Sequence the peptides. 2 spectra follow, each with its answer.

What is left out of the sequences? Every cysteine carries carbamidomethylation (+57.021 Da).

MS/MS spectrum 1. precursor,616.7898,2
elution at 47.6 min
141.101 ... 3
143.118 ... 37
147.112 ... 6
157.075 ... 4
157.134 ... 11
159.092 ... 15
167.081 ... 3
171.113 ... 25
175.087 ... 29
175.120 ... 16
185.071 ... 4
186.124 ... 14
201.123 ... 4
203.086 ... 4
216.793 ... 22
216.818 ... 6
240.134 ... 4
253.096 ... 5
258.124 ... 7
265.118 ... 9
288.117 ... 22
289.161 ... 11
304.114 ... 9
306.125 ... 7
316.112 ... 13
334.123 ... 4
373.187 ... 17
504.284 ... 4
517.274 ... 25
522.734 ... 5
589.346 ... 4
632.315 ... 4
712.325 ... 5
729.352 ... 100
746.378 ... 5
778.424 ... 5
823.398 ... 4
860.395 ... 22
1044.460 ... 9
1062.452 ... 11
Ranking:
- AVW(ox)MPDVENR | 95%
Mass error: -0.4 ppm | Protein: Secretogranin-2 (SCG2, P20616)
Peak assignments:
175.120  y1
289.161  y2
517.274  y4
729.352  y6
860.395  y7
171.113  b2
373.187  b3
712.325  y6-NH3
1044.460  y8-H2O
522.734  y8-H2O++
143.118  a2
306.125  int(W(ox)M-CO)
334.123  int(W(ox)M)
159.092  W immonium

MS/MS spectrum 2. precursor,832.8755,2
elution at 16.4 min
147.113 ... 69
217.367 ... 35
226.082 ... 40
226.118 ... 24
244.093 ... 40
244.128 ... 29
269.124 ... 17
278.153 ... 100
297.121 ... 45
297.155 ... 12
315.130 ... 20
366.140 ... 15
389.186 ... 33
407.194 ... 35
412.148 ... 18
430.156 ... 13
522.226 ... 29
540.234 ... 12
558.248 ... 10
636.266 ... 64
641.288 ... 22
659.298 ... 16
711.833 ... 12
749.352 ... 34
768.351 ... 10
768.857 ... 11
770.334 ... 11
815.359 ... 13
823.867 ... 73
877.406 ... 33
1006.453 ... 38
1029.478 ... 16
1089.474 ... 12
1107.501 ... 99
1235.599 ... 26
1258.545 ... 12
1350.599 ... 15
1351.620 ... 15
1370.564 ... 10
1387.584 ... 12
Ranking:
- ENADKTEQINDEMK | 99%
Mass error: +0.3 ppm | Protein: Secretogranin-2 (SCG2, P20616)
Peak assignments:
147.113  y1
278.153  y2
407.194  y3
522.226  y4
636.266  y5
749.352  y6
877.406  y7
1006.453  y8
1107.501  y9
1235.599  y10
1350.599  y11
768.351  y13++
244.093  b2
315.130  b3
430.156  b4
558.248  b5
659.298  b6
1029.478  b9
1258.545  b11
1387.584  b12
389.186  y3-H2O
1089.474  y9-H2O
226.082  b2-H2O
297.121  b3-H2O
412.148  b4-H2O
540.234  b5-H2O
641.288  b6-H2O
770.334  b7-H2O
1370.564  b12-NH3
823.867  precursor-H2O++
244.128  int(DK)
768.857  y13++ 13C

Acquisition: Sample source (organism): Bos taurus. The study asks how an enhanced plane of nutrition in early life affects the anterior pituitary proteome of heifer calves. Calves were fed a high or moderate plane of nutrition from 3 to 21 weeks of age. Anterior pituitary tissue was then harvested for label-free proteomics. The sample: material: anterior pituitary; time: 21 weeks of age. Digestion enzyme: trypsin. Mass spectrometer Q Exactive HF, fragmentation HCD.